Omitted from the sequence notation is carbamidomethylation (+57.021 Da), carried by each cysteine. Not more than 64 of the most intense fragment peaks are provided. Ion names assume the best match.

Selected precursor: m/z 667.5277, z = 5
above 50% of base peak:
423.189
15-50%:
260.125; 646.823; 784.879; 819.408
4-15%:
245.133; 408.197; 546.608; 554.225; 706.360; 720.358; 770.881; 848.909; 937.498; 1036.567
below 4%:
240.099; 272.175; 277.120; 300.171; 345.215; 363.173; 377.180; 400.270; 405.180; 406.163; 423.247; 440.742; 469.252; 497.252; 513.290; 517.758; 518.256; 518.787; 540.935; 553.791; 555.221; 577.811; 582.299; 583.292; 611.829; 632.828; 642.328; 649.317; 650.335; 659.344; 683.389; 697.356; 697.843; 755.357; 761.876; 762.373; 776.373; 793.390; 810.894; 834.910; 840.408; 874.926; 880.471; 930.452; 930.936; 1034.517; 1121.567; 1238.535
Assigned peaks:
| m/z | ion |
|---|---|
| 400.270 | y3 |
| 683.389 | y6 |
| 513.290 | y8^2 |
| 577.811 | y9^2 |
| 642.328 | y10^2 |
| 706.360 | y11^2 |
| 770.881 | y12^2 |
| 819.408 | y13^2 |
| 546.608 | y13^3 |
| 497.252 | b4 |
| 880.471 | b7 |
| 440.742 | b7^2 |
| 553.791 | b9^2 |
| 582.299 | b10^2 |
| 646.823 | b11^2 |
| 720.358 | b12^2 |
| 784.879 | b13^2 |
| 848.909 | b14^2 |
| 697.356 | y11-H2O^2 |
| 697.843 | y11-NH3^2 |
| 761.876 | y12-H2O^2 |
| 762.373 | y12-NH3^2 |
| 810.894 | y13-NH3^2 |
| 874.926 | y14-NH3^2 |
| 776.373 | b13-NH3^2 |
| 469.252 | a4 |
| 405.180 | internal FEQ |
| 406.163 | internal EFE |
Top candidate: RPQDNLRPEGEFEQPEQEEWRPADRPK
Probability: 99%
Competing matches: n/a
PTMs: none
Elemental formula: C143H217N45O48
Explained intensity: 39%
Bonds covered: 15 of 26
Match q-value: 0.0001
Residues the ladder does not order: R1-D4, N5-R7, P8-E9, W20-R21, P22-D24, R25-K27

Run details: Origin (species): Bombyx mori. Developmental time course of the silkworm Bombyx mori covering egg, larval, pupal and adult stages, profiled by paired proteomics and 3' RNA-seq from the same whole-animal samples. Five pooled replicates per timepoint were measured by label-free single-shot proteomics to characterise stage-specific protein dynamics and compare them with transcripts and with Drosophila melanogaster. Conditions of this sample: material: whole animal; time: pupa, day 3 post-pupation; stage: pupa. Cleaved with trypsin. The instrument in this experiment was Orbitrap Exploris 480; ions were fragmented by HCD.